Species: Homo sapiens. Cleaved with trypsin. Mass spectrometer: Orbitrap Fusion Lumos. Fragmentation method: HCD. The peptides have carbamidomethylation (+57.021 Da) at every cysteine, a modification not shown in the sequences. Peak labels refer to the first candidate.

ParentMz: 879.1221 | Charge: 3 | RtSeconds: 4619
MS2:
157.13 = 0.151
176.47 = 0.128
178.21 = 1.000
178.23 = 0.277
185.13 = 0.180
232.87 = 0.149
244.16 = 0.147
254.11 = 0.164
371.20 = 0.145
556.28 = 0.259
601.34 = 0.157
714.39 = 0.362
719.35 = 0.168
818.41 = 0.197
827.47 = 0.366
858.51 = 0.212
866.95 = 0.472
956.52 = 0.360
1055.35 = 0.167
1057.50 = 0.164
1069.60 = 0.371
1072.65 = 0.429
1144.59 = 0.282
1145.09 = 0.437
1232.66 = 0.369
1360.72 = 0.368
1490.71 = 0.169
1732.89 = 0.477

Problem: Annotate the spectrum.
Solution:
m/z 1732.89: y14
m/z 866.95: y14++
m/z 1145.09: y20++ iso1
m/z 1069.60: y8
m/z 1232.66: y9
m/z 1360.72: y11
m/z 827.47: y6
m/z 714.39: y5
m/z 956.52: y7
m/z 1144.59: y20++
m/z 185.13: b2
m/z 157.13: a2
m/z 244.16: y2
m/z 371.20: internal-PSSV

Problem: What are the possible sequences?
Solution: ALYPSSVGQPFQGAYLEINK[GG]NPK
P(correct): 0.99
Other candidates: nothing close